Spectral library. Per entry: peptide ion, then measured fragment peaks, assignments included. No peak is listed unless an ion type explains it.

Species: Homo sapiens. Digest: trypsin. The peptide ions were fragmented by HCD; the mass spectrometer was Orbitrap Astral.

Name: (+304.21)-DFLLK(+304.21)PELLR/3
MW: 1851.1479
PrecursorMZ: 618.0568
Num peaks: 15
175.118 46 y1
305.214 28 tag ion
340.185 22 internal PEL
401.294 18 y3
420.241 62 b1
567.312 43 b2
586.883 14 y7++
610.353 12 y5-NH3
613.389 69 b5++
627.381 100 y5
659.473 16 internal LLK(+304.21)
680.394 78 b3
716.958 70 y9++
839.517 14 b9++
1285.852 25 y8
How sure: 99%